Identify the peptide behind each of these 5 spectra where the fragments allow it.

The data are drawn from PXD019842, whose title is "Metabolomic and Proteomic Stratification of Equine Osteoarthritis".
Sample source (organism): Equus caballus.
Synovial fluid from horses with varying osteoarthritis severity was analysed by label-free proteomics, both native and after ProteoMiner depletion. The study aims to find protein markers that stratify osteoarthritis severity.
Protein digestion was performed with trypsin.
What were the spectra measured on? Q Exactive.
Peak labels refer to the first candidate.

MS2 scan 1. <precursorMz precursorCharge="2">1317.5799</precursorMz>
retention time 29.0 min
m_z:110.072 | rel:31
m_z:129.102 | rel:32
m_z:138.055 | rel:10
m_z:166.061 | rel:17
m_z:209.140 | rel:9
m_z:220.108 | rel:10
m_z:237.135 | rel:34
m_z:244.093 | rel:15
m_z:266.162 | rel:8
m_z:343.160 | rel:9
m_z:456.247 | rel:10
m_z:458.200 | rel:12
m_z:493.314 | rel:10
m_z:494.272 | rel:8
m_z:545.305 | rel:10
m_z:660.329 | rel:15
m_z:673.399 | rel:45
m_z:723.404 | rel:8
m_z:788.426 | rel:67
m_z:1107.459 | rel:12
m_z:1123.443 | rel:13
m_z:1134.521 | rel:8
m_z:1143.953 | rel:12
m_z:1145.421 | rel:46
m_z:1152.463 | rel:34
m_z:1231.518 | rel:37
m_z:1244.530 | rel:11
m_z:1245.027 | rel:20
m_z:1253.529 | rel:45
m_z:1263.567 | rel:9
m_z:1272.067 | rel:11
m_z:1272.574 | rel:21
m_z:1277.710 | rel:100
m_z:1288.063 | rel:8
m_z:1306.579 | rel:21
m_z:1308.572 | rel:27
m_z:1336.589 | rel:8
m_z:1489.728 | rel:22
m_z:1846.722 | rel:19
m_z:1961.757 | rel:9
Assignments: 673.399 [y6], 788.426 [y7], 1134.521 [y10], 1263.567 [y11], 1489.728 [y13], 237.135 [b2], 494.272 [b4], 1145.421 [b9], 1846.722 [b15], 1961.757 [b16], 1152.463 [b19^2+], 1244.530 [b21^2+], 129.102 [y1-18], 1143.953 [b19-17^2+], 209.140 [a2], 1308.572 [p-18^2+], 266.162 [internal HK], 458.200 [internal ADDR], 110.072 [immonium H], 1245.027 [b21^2+ isotope]
Best match: VHKEC[Carbamidomethyl]C[Carbamidomethyl]HGDLLEC[Carbamidomethyl]ADDRADLAK, carrying a sodium ion in place of a proton (+21.982 Da) at an undetermined site - 0.40; alternatively something else - 0.60

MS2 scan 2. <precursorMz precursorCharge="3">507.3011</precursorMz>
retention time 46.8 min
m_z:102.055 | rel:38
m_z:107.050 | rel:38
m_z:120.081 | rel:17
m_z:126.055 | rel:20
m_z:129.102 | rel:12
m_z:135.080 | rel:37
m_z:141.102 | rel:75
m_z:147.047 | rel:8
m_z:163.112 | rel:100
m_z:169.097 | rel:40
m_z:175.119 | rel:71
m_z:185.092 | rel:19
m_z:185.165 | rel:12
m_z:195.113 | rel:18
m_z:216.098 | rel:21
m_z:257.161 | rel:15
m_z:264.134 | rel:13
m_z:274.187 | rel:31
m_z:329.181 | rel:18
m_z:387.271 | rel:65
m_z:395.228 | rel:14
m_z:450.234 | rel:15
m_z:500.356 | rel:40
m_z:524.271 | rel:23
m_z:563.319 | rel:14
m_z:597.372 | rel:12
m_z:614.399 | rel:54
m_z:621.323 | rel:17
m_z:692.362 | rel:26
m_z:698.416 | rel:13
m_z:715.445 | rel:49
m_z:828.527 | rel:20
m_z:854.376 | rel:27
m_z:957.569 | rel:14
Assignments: 175.119 [y1], 274.187 [y2], 387.271 [y3], 500.356 [y4], 614.399 [y5], 715.445 [y6], 828.527 [y7], 957.569 [y8], 169.097 [b2], 450.234 [b5], 563.319 [b6], 692.362 [b7], 257.161 [y2-17], 597.372 [y5-17], 698.416 [y6-17], 141.102 [a2], 185.092 [internal PS], 195.113 [internal PP], 216.098 [internal TN], 329.181 [internal LTN], 395.228 [internal PPSI], 524.271 [internal PPSIE], 621.323 [internal PPPSIE], 102.055 [immonium E]
Best match: APPPSIELTNLLVR - 0.99
Modified residues: none
Chemical formula: C69H118N18O20
Calculated monoisotopic mass: 1518.8770 Da
From protein: Fibronectin (FN1, Q28377)

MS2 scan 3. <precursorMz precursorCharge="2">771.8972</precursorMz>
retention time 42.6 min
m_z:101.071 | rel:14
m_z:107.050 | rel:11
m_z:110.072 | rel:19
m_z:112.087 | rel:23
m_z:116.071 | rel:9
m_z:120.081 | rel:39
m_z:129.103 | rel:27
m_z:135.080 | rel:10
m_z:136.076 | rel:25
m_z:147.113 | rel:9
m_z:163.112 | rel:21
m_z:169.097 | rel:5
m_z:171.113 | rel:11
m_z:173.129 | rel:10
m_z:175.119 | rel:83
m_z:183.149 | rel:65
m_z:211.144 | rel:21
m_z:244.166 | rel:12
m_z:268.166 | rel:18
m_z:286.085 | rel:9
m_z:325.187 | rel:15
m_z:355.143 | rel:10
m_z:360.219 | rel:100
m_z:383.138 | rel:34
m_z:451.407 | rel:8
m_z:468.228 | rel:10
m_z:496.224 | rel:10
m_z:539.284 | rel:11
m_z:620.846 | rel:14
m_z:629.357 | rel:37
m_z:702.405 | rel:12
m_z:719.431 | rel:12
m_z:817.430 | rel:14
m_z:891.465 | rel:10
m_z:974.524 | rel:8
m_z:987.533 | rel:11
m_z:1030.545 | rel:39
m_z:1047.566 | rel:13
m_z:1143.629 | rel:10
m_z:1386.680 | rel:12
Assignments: 175.119 [y1], 719.431 [y5], 1047.566 [y9], 629.357 [y11^2+], 286.085 [b3], 383.138 [b4], 496.224 [b5], 702.405 [y5-17], 817.430 [y6-17], 1030.545 [y9-17], 1143.629 [y10-17], 620.846 [y11-17^2+], 355.143 [a4], 468.228 [a5], 268.166 [internal PLG], 325.187 [internal PLGG], 539.284 [internal PLGGVD], 101.071 [immonium Q], 112.087 [immonium R-17], 120.081 [immonium F]
Best match: C[Pyro-carbamidomethyl]AAPLGGVDFQLRR - 0.40; alternatively something else - 0.60

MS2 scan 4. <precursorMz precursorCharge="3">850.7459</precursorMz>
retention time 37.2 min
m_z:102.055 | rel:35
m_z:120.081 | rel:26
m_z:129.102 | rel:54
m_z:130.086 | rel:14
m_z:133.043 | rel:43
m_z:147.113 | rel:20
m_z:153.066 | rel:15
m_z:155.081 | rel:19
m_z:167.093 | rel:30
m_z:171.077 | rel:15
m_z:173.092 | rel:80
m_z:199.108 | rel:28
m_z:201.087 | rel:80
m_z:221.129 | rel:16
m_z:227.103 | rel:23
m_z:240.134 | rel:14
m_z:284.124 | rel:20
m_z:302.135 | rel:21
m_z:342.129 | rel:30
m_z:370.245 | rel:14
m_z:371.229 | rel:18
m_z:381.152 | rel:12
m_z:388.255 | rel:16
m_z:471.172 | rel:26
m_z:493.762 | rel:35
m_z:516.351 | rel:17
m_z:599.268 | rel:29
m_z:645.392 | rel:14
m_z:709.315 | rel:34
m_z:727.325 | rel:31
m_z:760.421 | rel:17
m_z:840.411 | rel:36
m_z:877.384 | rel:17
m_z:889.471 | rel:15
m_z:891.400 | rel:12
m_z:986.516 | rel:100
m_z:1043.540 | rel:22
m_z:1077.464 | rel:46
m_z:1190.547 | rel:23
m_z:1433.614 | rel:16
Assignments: 147.113 [y1], 388.255 [y3], 516.351 [y4], 645.392 [y5], 760.421 [y6], 889.471 [y7], 986.516 [y8], 493.762 [y8^2+], 201.087 [b2], 302.135 [b3], 891.400 [b7], 1077.464 [b9], 1190.547 [b10], 129.102 [y1-18], 130.086 [y1-17], 370.245 [y3-18], 371.229 [y3-17], 284.124 [b3-18], 1433.614 [b12-18], 173.092 [a2], 199.108 [internal PE-28], 227.103 [internal PE], 342.129 [internal PED], 381.152 [internal H[Carbamidomethyl]AD], 471.172 [internal PEDE], 599.268 [internal PEDEK], 727.325 [internal PEDEKQ], 102.055 [immonium E], 120.081 [immonium F], 133.043 [immonium C(cam)]
Best match: AETFTFH[Carbamidomethyl]ADIC[Carbamidomethyl]TLPEDEKQIK - 0.70; alternatively something else - 0.30

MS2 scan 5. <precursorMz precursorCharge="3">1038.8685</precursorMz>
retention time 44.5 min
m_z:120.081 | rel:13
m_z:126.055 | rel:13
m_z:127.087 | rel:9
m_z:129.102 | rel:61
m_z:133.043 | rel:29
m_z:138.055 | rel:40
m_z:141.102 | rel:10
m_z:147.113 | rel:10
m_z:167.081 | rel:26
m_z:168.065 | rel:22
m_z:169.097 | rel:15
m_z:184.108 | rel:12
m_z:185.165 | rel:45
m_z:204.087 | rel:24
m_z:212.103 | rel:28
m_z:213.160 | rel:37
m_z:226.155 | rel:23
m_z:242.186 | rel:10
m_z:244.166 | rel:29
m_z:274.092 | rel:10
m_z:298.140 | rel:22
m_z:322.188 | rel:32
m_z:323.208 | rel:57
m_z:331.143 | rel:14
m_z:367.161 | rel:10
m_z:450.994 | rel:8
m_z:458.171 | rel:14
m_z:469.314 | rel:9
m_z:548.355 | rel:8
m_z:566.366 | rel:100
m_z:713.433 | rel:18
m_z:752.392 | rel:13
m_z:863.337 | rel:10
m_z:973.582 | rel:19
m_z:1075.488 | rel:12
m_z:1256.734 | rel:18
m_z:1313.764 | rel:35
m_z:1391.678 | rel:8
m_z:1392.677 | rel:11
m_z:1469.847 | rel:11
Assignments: 147.113 [y1], 244.166 [y2], 469.314 [y4], 566.366 [y5], 713.433 [y6], 973.582 [y8], 1256.734 [y11], 1313.764 [y12], 1469.847 [y14], 213.160 [b2], 1075.488 [b9], 129.102 [y1-18], 226.155 [y2-18], 185.165 [a2], 298.140 [internal PAE], 323.208 [internal PPK], 331.143 [internal C[Carbamidomethyl]LG], 458.171 [internal C[Carbamidomethyl]PAE], 120.081 [immonium F], 133.043 [immonium C(cam)]
Best match: IVIKEC[Carbamidomethyl]N[Deamidated]GC[Carbamidomethyl]PAEC[Carbamidomethyl]LGVGPSVFIFPPKPK - 0.90
Modified residues: carbamidomethylation on C6, deamidation on N7, carbamidomethylation on C9 and carbamidomethylation on C13
Chemical formula: C141H224N34O39S3
Calculated monoisotopic mass: 3113.5752 Da
From protein: Immunoglobulin heavy constant mu (IGHM, A0A5F5PLA4)